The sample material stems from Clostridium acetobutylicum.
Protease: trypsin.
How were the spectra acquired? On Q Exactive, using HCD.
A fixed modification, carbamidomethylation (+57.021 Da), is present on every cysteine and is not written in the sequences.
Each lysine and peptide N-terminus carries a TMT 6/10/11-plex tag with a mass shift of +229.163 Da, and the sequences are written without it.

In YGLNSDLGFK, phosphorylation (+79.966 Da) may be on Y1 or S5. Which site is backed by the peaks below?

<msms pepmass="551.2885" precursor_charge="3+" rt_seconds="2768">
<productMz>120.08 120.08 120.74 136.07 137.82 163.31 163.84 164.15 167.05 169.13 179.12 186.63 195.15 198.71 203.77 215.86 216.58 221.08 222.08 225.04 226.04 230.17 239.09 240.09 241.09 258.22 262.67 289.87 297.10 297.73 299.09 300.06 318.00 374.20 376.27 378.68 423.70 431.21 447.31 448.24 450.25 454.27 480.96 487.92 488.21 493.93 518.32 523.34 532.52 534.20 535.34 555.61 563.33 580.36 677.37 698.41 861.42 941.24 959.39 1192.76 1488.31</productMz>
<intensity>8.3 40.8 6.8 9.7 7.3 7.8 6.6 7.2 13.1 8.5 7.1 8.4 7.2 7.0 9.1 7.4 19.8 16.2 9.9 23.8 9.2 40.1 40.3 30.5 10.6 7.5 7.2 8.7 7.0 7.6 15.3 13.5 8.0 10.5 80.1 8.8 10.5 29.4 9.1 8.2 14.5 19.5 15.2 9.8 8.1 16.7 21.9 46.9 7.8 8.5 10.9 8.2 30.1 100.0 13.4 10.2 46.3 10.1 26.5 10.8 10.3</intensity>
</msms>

So it is S5: YGLNS[Phospho]DLGFK. b2 at 450.25 and b4 at 677.37 will fit S5 but will not fit Y1.

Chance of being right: 99%
Labelled peaks: y1 at 376.27 | y2 at 523.34 | y3 at 580.36 | b2 at 450.25 | b3 at 563.33 | b4 at 677.37 | b6 at 959.39 | b6-H3PO4 at 861.42 | a3 at 535.34 | imm(F) at 120.08 | imm(Y) at 136.07 | tag ion at 230.17